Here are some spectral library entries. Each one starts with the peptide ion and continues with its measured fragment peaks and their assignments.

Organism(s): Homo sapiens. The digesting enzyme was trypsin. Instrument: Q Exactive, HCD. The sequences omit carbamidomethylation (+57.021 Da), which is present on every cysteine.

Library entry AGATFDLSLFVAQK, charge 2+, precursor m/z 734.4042
101.072 | 33.1 "a2+"
105.067 | 44.4
120.082 | 85.0 "immonium F"
127.088 | 30.9
129.067 | 29.5 "b2+"
129.103 | 59.0 "y1-H2O+"
136.077 | 100.0
143.120 | 29.2
147.116 | 55.2 "y1+"
155.083 | 69.1
171.115 | 24.8
175.121 | 24.3
183.152 | 26.6
199.182 | 28.7
200.107 | 35.9 "b3+"
201.127 | 22.4
211.147 | 27.9
215.142 | 25.8
216.101 | 98.4
221.132 | 25.9
229.122 | 22.0
230.115 | 40.0 "internal GAT"
243.137 | 40.4
258.113 | 27.5
259.097 | 29.1
283.144 | 29.4 "b4-H2O+"
301.155 | 26.9 "b4+"
305.184 | 54.1
345.144 | 59.6
346.222 | 35.2
353.189 | 30.1
371.200 | 22.7
372.176 | 34.7
458.234 | 23.0
537.248 | 24.5
592.347 | 25.7 "y5+"
611.278 | 25.3
628.416 | 61.5
675.356 | 32.4
699.446 | 43.6
742.381 | 39.6
761.447 | 29.3
774.411 | 34.2
792.459 | 46.4 "y7+"
814.471 | 35.1
815.461 | 29.6
872.476 | 21.9
889.528 | 52.7
901.508 | 51.6
902.490 | 24.5
905.549 | 37.4 "y8+"
937.466 | 23.1
987.551 | 21.7
1002.590 | 26.0 "y9-H2O+"
1020.573 | 68.6 "y9+"
1056.522 | 44.2
1057.501 | 69.6
1061.516 | 23.3
1157.657 | 27.4
1167.658 | 44.4 "y10+"
1168.625 | 26.3
1176.569 | 29.5
1212.579 | 25.7
1213.588 | 65.5
ID confidence: confident

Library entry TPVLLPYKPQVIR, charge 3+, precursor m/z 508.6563
110.072 | 10.9
120.082 | 45.8
129.104 | 46.7
136.077 | 38.8 "immonium Y"
147.115 | 15.8
157.134 | 7.9
166.090 | 12.5
169.135 | 25.4
171.115 | 30.1 "a2+"
175.121 | 25.3 "y1+"
183.151 | 8.2
185.167 | 11.2
187.147 | 11.7
189.089 | 10.4
197.131 | 25.1
199.111 | 15.3 "b2+"
199.182 | 23.5
201.126 | 56.3
213.163 | 14.5
215.143 | 11.0
217.087 | 11.1
226.122 | 36.3
227.178 | 12.9
229.122 | 27.3
233.132 | 13.4
240.137 | 11.0
244.127 | 22.7
261.127 | 12.7
298.179 | 14.5 "b3+"
306.701 | 12.3 "y5++"
310.215 | 14.6 "internal PVL"
315.170 | 28.7
351.173 | 10.1
367.208 | 10.0
370.749 | 8.1 "y6++"
389.226 | 9.9
396.189 | 9.4
411.256 | 10.3 "b4+"
468.229 | 10.7
481.278 | 9.7
498.347 | 16.8
500.807 | 73.9 "y8++"
557.343 | 30.8 "y9++"
557.851 | 12.8
587.341 | 100.0
604.374 | 7.9
611.423 | 12.4
612.389 | 66.0 "y5+"
663.416 | 9.5 "y11++"
675.411 | 22.1 "b12++"
676.399 | 9.2
687.407 | 8.3
700.431 | 18.8
701.439 | 22.7
726.453 | 14.6
732.403 | 20.1
740.484 | 14.7 "y6+"
771.470 | 25.9
772.469 | 40.0
773.456 | 11.8
788.487 | 15.0
800.505 | 11.6
903.538 | 13.0 "y7+"
1000.611 | 33.2 "y8+"
ID confidence: confident